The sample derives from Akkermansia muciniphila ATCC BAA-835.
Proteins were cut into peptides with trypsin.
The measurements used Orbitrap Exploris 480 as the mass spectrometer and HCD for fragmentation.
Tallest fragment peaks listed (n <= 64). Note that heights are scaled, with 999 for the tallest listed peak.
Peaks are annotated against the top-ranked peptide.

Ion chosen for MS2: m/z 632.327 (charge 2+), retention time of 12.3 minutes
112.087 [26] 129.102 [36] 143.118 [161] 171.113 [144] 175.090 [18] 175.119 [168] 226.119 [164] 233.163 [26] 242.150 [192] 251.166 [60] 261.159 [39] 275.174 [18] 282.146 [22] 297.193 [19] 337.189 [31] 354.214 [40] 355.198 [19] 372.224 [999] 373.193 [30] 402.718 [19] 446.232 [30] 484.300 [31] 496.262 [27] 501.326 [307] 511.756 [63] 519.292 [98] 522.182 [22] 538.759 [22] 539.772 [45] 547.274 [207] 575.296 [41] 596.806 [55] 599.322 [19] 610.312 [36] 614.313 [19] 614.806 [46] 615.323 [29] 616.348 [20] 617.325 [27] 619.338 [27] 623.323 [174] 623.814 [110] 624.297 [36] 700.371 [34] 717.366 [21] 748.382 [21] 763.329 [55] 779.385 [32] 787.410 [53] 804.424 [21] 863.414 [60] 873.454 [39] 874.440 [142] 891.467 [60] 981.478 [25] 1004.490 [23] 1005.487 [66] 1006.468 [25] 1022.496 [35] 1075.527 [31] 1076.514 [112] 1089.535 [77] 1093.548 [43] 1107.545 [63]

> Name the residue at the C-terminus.
Arginine, i.e. R.

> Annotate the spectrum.
175.119 [y(1) +R], 501.326 [y(4) +GLR], 616.348 [y(5) +D], 804.424 [y(7) +ST], 402.718 [y(7)++], 891.467 [y(8) +S], 446.232 [y(8)++], 1022.496 [y(9) +M], 511.756 [y(9)++], 1093.548 [y(10) +A], 547.274 [y(10)++], 596.806 [y(11)++ +V], 171.113 [b(2) +AV], 242.150 [b(3) +A], 373.193 [b(4) +M], 763.329 [b(8)], 1089.535 [b(11) +GLR], 484.300 [y(4)-NH3], 599.322 [y(5)-NH3], 700.371 [y(6)-NH3], 787.410 [y(7)-NH3], 873.454 [y(8)-H2O], 874.440 [y(8)-NH3], 1004.490 [y(9)-H2O], 1005.487 [y(9)-NH3], 1075.527 [y(10)-H2O], 1076.514 [y(10)-NH3], 538.759 [y(10)-NH3++], 143.118 [a(2)], 623.323 [parent-H2O++], 623.814 [parent-NH3++], 112.087 [imm. R-NH3]

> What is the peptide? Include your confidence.
AVAMSSTDGLRR (prob. 99%)

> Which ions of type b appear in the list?
b2, b3, b4, b8 and b11.

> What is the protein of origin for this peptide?
ATP synthase subunit beta (atpD, B2UNX4), residues 61 to 72.

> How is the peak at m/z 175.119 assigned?
Peak m/z 175.119 -> y(1): the last residue (R), charge 1+.